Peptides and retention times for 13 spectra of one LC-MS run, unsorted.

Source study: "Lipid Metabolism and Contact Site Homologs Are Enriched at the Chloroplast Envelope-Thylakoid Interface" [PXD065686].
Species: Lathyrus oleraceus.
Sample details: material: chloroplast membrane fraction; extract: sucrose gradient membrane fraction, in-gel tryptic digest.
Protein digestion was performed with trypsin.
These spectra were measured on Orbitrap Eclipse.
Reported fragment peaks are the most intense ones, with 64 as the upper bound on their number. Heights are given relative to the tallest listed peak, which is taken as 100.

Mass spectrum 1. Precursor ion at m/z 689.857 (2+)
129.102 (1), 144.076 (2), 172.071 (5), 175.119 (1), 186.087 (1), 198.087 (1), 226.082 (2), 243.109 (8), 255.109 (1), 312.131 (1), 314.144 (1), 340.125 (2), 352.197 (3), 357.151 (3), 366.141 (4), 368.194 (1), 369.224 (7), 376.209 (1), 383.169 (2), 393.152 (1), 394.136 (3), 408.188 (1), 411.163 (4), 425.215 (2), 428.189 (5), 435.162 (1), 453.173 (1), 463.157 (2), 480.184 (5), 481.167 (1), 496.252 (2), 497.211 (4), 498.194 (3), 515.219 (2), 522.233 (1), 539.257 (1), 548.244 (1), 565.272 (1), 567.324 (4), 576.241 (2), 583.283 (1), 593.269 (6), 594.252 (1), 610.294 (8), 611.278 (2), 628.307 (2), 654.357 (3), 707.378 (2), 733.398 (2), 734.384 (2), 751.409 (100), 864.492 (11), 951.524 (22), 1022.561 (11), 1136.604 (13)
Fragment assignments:
175.119	y(1) +R
369.224	y(3) +PP
567.324	y(5) +PT
654.357	y(6) +S
751.409	y(7) +P
376.209	y(7)²⁺
864.492	y(8) +I
951.524	y(9) +S
1022.561	y(10) +A
1136.604	y(11) +N
172.071	b(2) +NG
243.109	b(3) +A
357.151	b(4) +N
428.189	b(5) +A
515.219	b(6) +S
628.307	b(7) +I
352.197	y(3)-NH3
733.398	y(7)-H2O
734.384	y(7)-NH3
226.082	b(3)-NH3
340.125	b(4)-NH3
411.163	b(5)-NH3
497.211	b(6)-H2O
498.194	b(6)-NH3
610.294	b(7)-H2O
611.278	b(7)-NH3
144.076	a(2)
186.087	internal AN
314.144	internal GANA
Potential peptides:
* NGANASIPSPTPPR	very high
RT: 37.6 min

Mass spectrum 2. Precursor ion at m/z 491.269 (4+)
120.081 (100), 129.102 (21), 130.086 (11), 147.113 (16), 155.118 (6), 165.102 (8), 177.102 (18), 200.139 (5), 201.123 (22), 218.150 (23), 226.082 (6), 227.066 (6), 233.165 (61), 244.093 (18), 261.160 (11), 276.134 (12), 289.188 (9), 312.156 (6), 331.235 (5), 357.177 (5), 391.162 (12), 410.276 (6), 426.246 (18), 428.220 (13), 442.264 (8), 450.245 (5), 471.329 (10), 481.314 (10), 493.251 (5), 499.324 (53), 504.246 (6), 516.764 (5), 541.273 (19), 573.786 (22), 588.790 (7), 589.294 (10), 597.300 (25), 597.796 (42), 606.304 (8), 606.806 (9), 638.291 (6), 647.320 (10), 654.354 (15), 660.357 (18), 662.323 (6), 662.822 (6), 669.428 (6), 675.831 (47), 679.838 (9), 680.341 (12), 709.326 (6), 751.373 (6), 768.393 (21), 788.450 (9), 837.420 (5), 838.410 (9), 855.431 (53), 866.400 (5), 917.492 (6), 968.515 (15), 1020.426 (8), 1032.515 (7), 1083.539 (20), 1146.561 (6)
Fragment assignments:
147.113	y(1) +K
218.150	y(2) +A
331.235	y(3) +I
660.357	y(6) +AEE
788.450	y(7) +K
917.492	y(8) +E
1032.515	y(9) +D
516.764	y(9)²⁺
1146.561	y(10) +N
573.786	y(10)²⁺
647.320	y(11)²⁺ +F
675.831	y(12)²⁺ +G
541.273	y(15)³⁺ +SAL
499.324	b(5)
669.428	b(7) +LG
129.102	y(1)-H2O
130.086	y(1)-NH3
200.139	y(2)-H2O
201.123	y(2)-NH3
442.264	y(4)-H2O
450.245	y(8)-H2O²⁺
410.276	b(4)-H2O
481.314	b(5)-H2O
471.329	a(5)
120.081	imm F
Potential peptides:
* KVLSALGFNDEKAEEIAK	very high
Further peaks fit a co-eluting peptide: LFQDISNLDHAAK [z=3] - b(2) 261.160, y(3) 289.188, y(4) 426.246, b(4) 504.246, y(6) 654.354, y(8) 855.431, y(9) 968.515, y(10) 1083.539
RT: 57.8 min

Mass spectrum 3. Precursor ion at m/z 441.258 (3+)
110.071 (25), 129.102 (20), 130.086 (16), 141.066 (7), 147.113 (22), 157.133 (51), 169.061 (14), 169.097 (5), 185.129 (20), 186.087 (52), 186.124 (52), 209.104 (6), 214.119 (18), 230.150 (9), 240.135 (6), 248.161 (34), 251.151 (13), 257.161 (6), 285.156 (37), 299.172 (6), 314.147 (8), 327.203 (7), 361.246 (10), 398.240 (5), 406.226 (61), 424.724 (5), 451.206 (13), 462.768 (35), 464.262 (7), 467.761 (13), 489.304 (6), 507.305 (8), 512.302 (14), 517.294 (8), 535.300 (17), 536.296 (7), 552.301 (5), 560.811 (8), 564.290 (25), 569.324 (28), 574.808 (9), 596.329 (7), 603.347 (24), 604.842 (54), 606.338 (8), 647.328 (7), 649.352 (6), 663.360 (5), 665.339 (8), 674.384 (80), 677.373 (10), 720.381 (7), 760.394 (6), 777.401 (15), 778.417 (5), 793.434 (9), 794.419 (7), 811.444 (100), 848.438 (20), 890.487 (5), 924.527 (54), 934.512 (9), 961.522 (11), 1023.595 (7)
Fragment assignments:
147.113	y(1) +K
248.161	y(2) +T
361.246	y(3) +L
489.304	y(4) +Q
603.347	y(5) +N
674.384	y(6) +A
811.444	y(7) +H
406.226	y(7)²⁺
924.527	y(8) +L
462.768	y(8)²⁺
1023.595	y(9) +V
512.302	y(9)²⁺
569.324	y(10)²⁺ +N
604.842	y(11)²⁺ +A
185.129	b(2) +LA
299.172	b(3) +N
398.240	b(4) +V
961.522	b(9)
129.102	y(1)-H2O
130.086	y(1)-NH3
230.150	y(2)-H2O
793.434	y(7)-H2O
794.419	y(7)-NH3
560.811	y(10)-NH3²⁺
596.329	y(11)-NH3²⁺
157.133	a(2)
186.087	internal AN
186.124	internal NV-CO
209.104	internal HA
214.119	internal NV
251.151	internal LH
285.156	internal ANV
314.147	internal ANQ
327.203	internal NVL
451.206	internal HANQ
464.262	internal NVLH
110.071	imm H
Potential peptides:
* LANVLHANQLTK	very high
RT: 37.2 min

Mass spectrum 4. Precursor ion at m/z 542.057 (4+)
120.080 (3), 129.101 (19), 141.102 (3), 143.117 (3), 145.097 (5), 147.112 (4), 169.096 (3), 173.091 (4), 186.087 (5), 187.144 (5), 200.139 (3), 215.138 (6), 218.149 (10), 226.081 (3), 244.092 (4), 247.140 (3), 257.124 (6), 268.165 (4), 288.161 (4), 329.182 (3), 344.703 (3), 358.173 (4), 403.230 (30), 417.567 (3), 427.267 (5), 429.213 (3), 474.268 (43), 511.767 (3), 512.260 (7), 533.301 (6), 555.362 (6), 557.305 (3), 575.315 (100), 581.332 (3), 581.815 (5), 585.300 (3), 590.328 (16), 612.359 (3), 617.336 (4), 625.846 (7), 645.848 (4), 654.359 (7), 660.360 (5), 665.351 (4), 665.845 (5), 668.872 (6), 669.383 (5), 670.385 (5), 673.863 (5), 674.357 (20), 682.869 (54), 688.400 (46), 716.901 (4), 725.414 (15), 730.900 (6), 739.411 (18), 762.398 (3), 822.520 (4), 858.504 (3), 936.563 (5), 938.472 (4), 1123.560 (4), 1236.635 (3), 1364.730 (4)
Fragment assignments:
147.112	y(1) +K
218.149	y(2) +A
403.230	y(4) +GQ
474.268	y(5) +A
575.315	y(6) +T
288.161	y(6)²⁺
688.400	y(7) +I
344.703	y(7)²⁺
858.504	y(9) +GI
427.267	b(5)
555.362	b(6) +K
822.520	b(9) +PAV
936.563	b(10) +N
533.301	b(11)²⁺ +E
590.328	b(12)²⁺ +N
625.846	b(13)²⁺ +A
417.567	b(13)³⁺
654.359	b(14)²⁺ +G
1364.730	b(15) +G
682.869	b(15)²⁺
739.411	b(16)²⁺ +I
129.101	y(1)-H2O
200.139	y(2)-H2O
329.182	y(3)-NH3
557.305	y(6)-H2O
670.385	y(7)-H2O
141.102	b(3)-H2O²⁺
581.815	b(12)-NH3²⁺
617.336	b(13)-NH3²⁺
645.848	b(14)-NH3²⁺
673.863	b(15)-H2O²⁺
674.357	b(15)-NH3²⁺
730.900	b(16)-NH3²⁺
145.097	internal TA-CO
169.096	internal PA
173.091	internal TA
186.087	internal NA
187.144	internal IT-CO
215.138	internal IT
226.081	internal NE-H2O
244.092	internal NE
257.124	internal AGQ
268.165	internal PAV
358.173	internal TAGQ
Potential peptides:
* KLGGAKPAVNENAGGIITAGQAK	very high
RT: 37.9 min

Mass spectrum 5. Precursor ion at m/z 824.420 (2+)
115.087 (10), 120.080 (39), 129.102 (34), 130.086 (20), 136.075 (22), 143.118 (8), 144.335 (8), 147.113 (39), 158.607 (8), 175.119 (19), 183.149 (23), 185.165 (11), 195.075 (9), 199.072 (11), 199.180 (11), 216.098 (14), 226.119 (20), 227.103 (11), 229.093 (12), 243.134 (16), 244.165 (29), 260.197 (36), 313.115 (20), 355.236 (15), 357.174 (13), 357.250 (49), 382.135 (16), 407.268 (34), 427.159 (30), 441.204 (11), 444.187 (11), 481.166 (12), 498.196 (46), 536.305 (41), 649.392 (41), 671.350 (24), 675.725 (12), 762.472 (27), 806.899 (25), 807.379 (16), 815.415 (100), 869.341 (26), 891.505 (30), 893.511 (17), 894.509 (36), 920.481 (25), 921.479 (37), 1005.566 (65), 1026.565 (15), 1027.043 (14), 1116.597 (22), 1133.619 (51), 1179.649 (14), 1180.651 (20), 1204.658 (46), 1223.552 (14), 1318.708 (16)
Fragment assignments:
147.113	y(1) +K
260.197	y(2) +L
407.268	y(3) +F
536.305	y(4) +E
649.392	y(5) +L
762.472	y(6) +L
891.505	y(7) +E
1005.566	y(8) +N
1133.619	y(9) +Q
1204.658	y(10) +A
1318.708	y(11) +N
216.098	b(2) +QS
444.187	b(4) +NN
129.102	y(1)-H2O
130.086	y(1)-NH3
1116.597	y(9)-NH3
199.072	b(2)-NH3
313.115	b(3)-NH3
427.159	b(4)-NH3
498.196	b(5)-NH3
869.341	b(8)-NH3
1223.552	b(11)-H2O
815.415	precursor-H2O²⁺
229.093	internal NN
243.134	internal EL
357.174	internal NEL
120.080	imm F
Potential peptides:
* QSNNAQNELLEFLK	very high
RT: 89.1 min

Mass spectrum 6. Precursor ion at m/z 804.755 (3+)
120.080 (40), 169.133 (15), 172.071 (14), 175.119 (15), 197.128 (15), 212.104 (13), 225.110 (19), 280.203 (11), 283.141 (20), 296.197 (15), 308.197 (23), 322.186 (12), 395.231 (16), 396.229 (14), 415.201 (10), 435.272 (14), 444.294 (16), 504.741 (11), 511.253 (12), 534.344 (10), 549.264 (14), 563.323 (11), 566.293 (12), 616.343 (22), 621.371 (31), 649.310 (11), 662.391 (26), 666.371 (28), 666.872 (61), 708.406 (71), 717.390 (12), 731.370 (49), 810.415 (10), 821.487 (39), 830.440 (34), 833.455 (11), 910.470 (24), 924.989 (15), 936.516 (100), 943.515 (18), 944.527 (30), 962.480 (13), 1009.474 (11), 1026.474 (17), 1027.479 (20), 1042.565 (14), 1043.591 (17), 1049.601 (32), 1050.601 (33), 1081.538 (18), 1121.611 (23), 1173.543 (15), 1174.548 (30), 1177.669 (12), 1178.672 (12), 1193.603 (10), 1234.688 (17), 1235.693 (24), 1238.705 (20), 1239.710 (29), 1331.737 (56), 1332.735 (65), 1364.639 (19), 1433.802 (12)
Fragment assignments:
175.119	y(1) +R
322.186	y(2) +F
435.272	y(3) +L
534.344	y(4) +V
621.371	y(5) +S
708.406	y(6) +S
821.487	y(7) +L
936.516	y(8) +D
1049.601	y(9) +I
1177.669	y(11) +GA
1234.688	y(12) +G
1331.737	y(13) +P
666.371	y(13)²⁺
172.071	b(2) +GN
566.293	b(6)
833.455	b(9) +PAV
1081.538	b(11) +M[Oxidation]T
549.264	b(6)-NH3
962.480	b(10)-H2O
212.104	internal PGG
283.141	internal PGGA
308.197	internal PPI
395.231	internal PPIS
415.201	internal PAVM[Oxidation]
511.253	internal PGGAID
563.323	internal PPISPA
120.080	imm F
1050.601	y(9) 13C
1178.672	y(11) 13C
1235.693	y(12) 13C
1332.735	y(13) 13C
Potential peptides:
* GNPPISPAVM[Oxidation]TPGGAIDLSSVLFR	very high
RT: 108.4 min

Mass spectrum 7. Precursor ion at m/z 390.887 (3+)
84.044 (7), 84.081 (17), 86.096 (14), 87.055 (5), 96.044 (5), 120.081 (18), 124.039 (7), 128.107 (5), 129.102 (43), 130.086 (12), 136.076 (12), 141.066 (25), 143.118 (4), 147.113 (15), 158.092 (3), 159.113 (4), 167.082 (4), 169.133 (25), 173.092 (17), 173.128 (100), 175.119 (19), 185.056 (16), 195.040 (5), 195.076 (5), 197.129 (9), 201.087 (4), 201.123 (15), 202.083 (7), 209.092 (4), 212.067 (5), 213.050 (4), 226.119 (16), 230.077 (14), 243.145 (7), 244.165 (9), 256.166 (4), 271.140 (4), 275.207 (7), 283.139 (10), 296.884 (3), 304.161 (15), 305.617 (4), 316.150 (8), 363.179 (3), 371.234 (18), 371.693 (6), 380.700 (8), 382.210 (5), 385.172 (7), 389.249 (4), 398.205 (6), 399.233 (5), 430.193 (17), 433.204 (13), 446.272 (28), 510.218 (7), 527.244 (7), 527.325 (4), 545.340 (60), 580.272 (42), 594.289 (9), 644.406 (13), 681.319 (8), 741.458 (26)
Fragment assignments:
147.113	y(1) +K
275.207	y(2) +K
389.249	y(3) +N
446.272	y(4) +G
545.340	y(5) +V
644.406	y(6) +V
741.458	y(7) +P
371.234	y(7)²⁺
201.123	b(2) +SL
316.150	b(3) +D
430.193	b(4) +N
527.244	b(5) +P
129.102	y(1)-H2O
130.086	y(1)-NH3
510.218	b(5)-NH3
173.128	a(2)
169.133	internal PV-CO
197.129	internal PV
202.083	internal DN-CO
230.077	internal DN
243.145	internal NK
256.166	internal VVG
271.140	internal VGN
399.233	internal VGNK
84.081	imm K-NH3
86.096	imm L/I
87.055	imm N
Potential peptides:
* SLDNPVVGNKK	very high
RT: 17.7 min

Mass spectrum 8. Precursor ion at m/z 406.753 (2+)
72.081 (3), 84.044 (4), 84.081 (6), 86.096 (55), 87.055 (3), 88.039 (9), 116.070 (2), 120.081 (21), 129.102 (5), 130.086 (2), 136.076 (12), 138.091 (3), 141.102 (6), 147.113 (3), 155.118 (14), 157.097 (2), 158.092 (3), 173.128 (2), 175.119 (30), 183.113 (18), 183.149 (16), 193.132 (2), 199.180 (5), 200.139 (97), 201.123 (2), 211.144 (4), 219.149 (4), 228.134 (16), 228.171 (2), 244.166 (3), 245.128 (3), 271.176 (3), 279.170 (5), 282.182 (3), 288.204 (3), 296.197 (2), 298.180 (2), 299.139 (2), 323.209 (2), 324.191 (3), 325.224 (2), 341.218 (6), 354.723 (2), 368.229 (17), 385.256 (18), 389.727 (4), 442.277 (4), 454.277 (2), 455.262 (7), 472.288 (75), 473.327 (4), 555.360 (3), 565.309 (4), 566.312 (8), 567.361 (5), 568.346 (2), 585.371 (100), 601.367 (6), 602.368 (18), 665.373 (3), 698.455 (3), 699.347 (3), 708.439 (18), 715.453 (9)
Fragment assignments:
175.119	y(1) +R
288.204	y(2) +L
385.256	y(3) +P
472.288	y(4) +S
585.371	y(5) +I
698.455	y(6) +L
228.134	b(2) +NL
341.218	b(3) +I
158.092	y(1)-NH3
271.176	y(2)-NH3
368.229	y(3)-NH3
454.277	y(4)-H2O
455.262	y(4)-NH3
567.361	y(5)-H2O
568.346	y(5)-NH3
323.209	b(3)-H2O
324.191	b(3)-NH3
87.055	a(1)
200.139	a(2)
173.128	internal IS-CO
183.113	internal IS-H2O
183.149	internal PL-CO
201.123	internal IS
211.144	internal PL
86.096	imm L/I
Potential peptides:
* NLISPLR	very high
RT: 45.7 min

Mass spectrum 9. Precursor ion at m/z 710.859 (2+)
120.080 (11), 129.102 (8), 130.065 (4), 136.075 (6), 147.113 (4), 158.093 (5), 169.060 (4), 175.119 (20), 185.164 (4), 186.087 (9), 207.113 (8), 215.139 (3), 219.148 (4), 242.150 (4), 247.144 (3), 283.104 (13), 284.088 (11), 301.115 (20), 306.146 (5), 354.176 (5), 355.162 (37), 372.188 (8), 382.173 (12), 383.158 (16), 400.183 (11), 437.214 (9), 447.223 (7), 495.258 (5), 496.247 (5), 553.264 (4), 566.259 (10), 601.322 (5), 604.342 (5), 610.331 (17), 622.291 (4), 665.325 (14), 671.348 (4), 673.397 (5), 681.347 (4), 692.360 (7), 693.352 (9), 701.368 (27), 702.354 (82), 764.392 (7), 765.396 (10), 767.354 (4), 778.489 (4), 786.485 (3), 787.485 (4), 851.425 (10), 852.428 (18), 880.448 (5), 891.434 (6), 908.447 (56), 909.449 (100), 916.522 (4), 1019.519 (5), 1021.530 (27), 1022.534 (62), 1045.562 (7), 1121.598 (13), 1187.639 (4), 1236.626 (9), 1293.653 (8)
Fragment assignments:
175.119	y(1) +R
437.214	y(3) +FD
566.259	y(4) +E
665.325	y(5) +V
764.392	y(6) +V
851.425	y(7) +S
908.447	y(8) +G
1021.530	y(9) +L
186.087	b(2) +QG
301.115	b(3) +D
400.183	b(4) +V
169.060	b(2)-NH3
283.104	b(3)-H2O
284.088	b(3)-NH3
382.173	b(4)-H2O
383.158	b(4)-NH3
495.258	b(5)-H2O
553.264	b(6)-NH3
158.093	a(2)
372.188	a(4)
120.080	imm F
Potential peptides:
* QGDVLGSVVEFDR	very high
RT: 77.7 min

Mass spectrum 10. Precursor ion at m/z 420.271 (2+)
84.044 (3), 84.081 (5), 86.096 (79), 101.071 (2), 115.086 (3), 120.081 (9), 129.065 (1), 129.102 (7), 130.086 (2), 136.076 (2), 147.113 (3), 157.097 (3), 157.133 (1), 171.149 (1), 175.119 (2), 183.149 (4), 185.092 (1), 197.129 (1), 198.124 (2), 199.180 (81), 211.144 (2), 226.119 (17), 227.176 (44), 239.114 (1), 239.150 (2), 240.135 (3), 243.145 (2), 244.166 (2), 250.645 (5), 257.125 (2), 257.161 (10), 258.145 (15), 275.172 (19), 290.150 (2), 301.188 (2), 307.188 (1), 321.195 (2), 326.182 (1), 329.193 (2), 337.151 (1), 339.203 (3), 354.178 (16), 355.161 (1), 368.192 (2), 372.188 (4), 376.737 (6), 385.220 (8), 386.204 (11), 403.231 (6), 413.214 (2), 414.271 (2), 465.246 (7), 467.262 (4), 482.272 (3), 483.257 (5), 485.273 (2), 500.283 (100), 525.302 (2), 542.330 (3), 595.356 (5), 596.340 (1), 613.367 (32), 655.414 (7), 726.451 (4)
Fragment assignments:
147.113	y(1) +K
275.172	y(2) +Q
403.231	y(3) +Q
500.283	y(4) +P
250.645	y(4)²⁺
613.367	y(5) +I
307.188	y(5)²⁺
726.451	y(6) +L
227.176	b(2) +LL
129.102	y(1)-H2O
130.086	y(1)-NH3
257.161	y(2)-H2O
258.145	y(2)-NH3
385.220	y(3)-H2O
386.204	y(3)-NH3
482.272	y(4)-H2O
483.257	y(4)-NH3
596.340	y(5)-NH3
199.180	a(2)
183.149	internal IP-CO
198.124	internal PQ-CO
211.144	internal IP
226.119	internal PQ
257.125	internal QQ
339.203	internal IPQ
354.178	internal PQQ
467.262	internal IPQQ
84.044	imm Q-NH3
84.081	imm K-NH3
86.096	imm L/I
101.071	imm Q
Potential peptides:
* LLIPQQK	very high
RT: 32.1 min

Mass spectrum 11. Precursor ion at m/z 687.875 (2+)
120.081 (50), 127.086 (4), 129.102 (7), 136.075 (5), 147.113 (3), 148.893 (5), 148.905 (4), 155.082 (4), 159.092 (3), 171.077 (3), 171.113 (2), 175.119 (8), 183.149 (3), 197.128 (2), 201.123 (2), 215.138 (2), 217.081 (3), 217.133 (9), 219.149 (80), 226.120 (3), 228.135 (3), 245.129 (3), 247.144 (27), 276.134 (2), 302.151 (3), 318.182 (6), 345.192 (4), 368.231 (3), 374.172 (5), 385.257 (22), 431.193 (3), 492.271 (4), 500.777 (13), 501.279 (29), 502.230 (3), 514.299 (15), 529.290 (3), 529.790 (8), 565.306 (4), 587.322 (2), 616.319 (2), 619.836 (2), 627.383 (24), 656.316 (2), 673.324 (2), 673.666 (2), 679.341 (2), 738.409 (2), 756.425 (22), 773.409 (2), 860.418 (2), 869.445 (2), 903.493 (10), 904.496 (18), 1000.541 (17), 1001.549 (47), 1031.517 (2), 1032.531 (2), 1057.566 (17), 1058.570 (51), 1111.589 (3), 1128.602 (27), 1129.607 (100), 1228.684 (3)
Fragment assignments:
175.119	y(1) +R
385.257	y(3) +PI
514.299	y(4) +E
627.383	y(5) +I
756.425	y(6) +E
903.493	y(7) +F
1000.541	y(8) +P
500.777	y(8)²⁺
1057.566	y(9) +G
529.290	y(9)²⁺
1128.602	y(10) +A
247.144	b(2) +FV
318.182	b(3) +A
368.231	y(3)-NH3
738.409	y(6)-H2O
1111.589	y(10)-NH3
219.149	a(2)
127.086	internal GP-CO
155.082	internal GP
171.113	internal VA
217.133	internal PF-CO
226.120	internal AGP
228.135	internal VAG
245.129	internal PF
302.151	internal GPF
374.172	internal PFE
431.193	internal GPFE
120.081	imm F
Potential peptides:
* FVAGPFEIEPIR	very high
RT: 88.4 min

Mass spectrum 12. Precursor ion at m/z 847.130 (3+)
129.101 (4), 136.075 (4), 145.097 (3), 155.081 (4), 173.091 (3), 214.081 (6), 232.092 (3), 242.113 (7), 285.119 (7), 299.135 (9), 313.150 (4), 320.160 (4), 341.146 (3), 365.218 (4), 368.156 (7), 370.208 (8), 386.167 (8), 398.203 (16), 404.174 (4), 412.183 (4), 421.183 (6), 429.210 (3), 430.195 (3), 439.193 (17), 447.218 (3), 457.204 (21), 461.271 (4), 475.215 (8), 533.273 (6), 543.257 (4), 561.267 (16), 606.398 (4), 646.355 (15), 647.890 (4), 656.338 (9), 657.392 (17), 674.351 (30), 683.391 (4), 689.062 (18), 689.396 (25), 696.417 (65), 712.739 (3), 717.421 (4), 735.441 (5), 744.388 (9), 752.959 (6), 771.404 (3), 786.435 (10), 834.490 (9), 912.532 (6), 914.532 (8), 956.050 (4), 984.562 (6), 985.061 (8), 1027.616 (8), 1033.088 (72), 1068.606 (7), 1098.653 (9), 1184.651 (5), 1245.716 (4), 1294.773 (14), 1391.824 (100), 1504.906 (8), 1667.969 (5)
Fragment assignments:
461.271	y(5)
657.392	y(7) +PV
786.435	y(8) +E
914.532	y(9) +K
1027.616	y(10) +L
1098.653	y(11) +A
1294.773	y(13) +PV
647.890	y(13)²⁺
1391.824	y(14) +P
696.417	y(14)²⁺
1504.906	y(15) +L
752.959	y(15)²⁺
1667.969	y(16) +Y
834.490	y(16)²⁺
912.532	y(18)²⁺ +GV
956.050	y(19)²⁺ +S
984.562	y(20)²⁺ +G
1033.088	y(21)²⁺ +P
1068.606	y(22)²⁺ +A
173.091	b(2) +AT
404.174	b(5) +SGS
475.215	b(6) +A
129.101	y(1)-H2O
155.081	b(2)-H2O
242.113	b(3)-H2O
299.135	b(4)-H2O
386.167	b(5)-H2O
457.204	b(6)-H2O
145.097	a(2)
447.218	a(6)
214.081	internal SGS-H2O
232.092	internal SGS
313.150	internal GSAP
320.160	internal GVY
365.218	internal PPVA
398.203	internal PGSGV
561.267	internal PGSGVY
606.398	internal PPVALK
136.075	imm Y
985.061	y(20)²⁺ 13C
Potential peptides:
* ATSGSAPGSGVYLPPVALKEPVSGGLK	very high
RT: 79.0 min

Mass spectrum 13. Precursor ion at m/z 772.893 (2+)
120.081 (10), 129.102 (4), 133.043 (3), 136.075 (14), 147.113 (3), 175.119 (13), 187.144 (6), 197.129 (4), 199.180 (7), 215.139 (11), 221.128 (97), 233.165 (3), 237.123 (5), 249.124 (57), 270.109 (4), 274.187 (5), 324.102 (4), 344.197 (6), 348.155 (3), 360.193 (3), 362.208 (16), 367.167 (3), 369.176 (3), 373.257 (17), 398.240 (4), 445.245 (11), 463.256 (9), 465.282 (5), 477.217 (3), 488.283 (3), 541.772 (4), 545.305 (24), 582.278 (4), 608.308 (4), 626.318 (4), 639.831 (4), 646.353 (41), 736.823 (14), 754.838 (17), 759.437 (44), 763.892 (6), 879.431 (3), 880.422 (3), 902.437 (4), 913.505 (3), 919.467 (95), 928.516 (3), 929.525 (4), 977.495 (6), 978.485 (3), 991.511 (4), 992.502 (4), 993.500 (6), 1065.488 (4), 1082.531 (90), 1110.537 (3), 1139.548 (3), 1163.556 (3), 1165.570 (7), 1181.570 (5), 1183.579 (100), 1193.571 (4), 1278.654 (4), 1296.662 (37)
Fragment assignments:
175.119	y(1) +R
274.187	y(2) +V
373.257	y(3) +V
488.283	y(4) +D
545.305	y(5) +G
646.353	y(6) +T
759.437	y(7) +L
919.467	y(8) +C[Carbamidomethyl]
1082.531	y(9) +Y
541.772	y(9)²⁺
1183.579	y(10) +T
1296.662	y(11) +L
249.124	b(2) +TF
362.208	b(3) +L
463.256	b(4) +T
626.318	b(5) +Y
902.437	y(8)-NH3
1165.570	y(10)-H2O
1278.654	y(11)-H2O
639.831	y(11)-H2O²⁺
344.197	b(3)-H2O
445.245	b(4)-H2O
608.308	b(5)-H2O
221.128	a(2)
763.892	precursor-H2O²⁺
187.144	internal LT-CO
197.129	internal LT-H2O
215.139	internal LT
324.102	internal YC[Carbamidomethyl]
120.081	imm F
133.043	imm C(cam)
136.075	imm Y
Potential peptides:
* TFLTYC[Carbamidomethyl]LTGDVVR	very high
RT: 83.5 min